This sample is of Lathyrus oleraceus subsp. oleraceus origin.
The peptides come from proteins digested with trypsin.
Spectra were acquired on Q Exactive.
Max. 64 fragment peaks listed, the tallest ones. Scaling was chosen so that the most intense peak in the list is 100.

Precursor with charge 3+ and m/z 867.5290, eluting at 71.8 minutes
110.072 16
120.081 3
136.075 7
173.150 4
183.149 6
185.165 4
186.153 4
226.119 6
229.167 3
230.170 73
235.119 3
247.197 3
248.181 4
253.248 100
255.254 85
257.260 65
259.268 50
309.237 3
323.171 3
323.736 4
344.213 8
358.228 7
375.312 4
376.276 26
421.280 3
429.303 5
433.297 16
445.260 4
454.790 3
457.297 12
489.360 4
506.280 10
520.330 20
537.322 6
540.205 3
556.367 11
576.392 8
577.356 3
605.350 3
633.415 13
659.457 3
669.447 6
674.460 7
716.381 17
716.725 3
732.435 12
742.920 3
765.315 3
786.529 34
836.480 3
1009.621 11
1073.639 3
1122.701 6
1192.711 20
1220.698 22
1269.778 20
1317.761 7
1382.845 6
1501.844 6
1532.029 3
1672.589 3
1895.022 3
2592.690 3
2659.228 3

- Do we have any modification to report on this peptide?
  Yes, specifically a TMT 6/10/11-plex tag on the N-terminus, a TMT 6/10/11-plex tag on K6 and a TMT 6/10/11-plex tag on K18.

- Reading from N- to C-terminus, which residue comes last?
  Lysine [K].

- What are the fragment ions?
    120.08 Imm-F
  230.17 whole tag
  358.23 b1
  376.28 y1
  445.26 b2
  489.36 y2
  537.32 b6++
  576.39 y3
  716.38 b5
  742.92 b10-NH3++
  786.53 y5
  1073.64 b6
  1192.71 a7
  1220.70 b7
  1317.76 b8
  1501.84 b10

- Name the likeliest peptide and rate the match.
  #1 [+229.1629]-QSVGDK[+229.1629]FPPSLTVPLSLK[+229.1629] - 99%